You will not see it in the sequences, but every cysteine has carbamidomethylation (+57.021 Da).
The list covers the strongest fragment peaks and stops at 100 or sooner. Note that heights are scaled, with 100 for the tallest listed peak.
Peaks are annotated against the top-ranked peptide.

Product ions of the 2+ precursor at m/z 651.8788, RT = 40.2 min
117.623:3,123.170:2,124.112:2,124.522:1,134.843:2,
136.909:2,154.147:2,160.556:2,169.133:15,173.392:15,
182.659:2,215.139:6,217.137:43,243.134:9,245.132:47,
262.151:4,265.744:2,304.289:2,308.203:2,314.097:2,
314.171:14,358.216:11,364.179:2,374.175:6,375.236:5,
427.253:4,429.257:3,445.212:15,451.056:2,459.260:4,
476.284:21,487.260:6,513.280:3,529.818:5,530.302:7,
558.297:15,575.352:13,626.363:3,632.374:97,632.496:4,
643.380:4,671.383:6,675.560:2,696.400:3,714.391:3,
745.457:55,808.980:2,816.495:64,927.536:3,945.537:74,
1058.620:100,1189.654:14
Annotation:
262.151: y2
375.236: y3
476.284: y4
575.352: y5
632.374: y6
745.457: y7
816.495: y8
945.537: y9
1058.620: y10
529.818: y10 2+
1189.654: y11
245.132: b2
358.216: b3
487.260: b4
558.297: b5
671.383: b6
459.260: y4-NH3
217.137: a2
530.302: a5
215.139: internal TL
243.134: internal LE
314.171: internal LEA
374.175: internal MLE
427.253: internal LEAL
445.212: internal MLEA
Peptide candidates:
1. IMLEALGVTLSR [very strong]
Modified residues: none
Elemental formula: C57H103N15O17S
Mass error: +4.1 ppm
Bond coverage: 10 of 11
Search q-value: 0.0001
Protein: Methylmalonyl-CoA mutase (scpA2, A0A0D8FXC8)
Residues: 281-292
Species: Ferrimicrobium acidiphilum
Precursor neutral mass: 1301.743 Da
Order taken from the database: S11-R12

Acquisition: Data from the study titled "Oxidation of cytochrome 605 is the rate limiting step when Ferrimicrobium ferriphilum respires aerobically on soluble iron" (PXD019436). Species: Ferrimicrobium acidiphilum DSM 19497. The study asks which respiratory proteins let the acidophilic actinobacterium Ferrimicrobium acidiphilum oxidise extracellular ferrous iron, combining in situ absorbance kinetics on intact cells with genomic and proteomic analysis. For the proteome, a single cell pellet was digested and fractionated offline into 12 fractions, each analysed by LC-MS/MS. The sample: run type: fraction series; strain: DSM 19497; material: cells; fraction: basic reverse phase fraction 05. Protease: trypsin. Data were collected with HCD fragmentation on Orbitrap Fusion.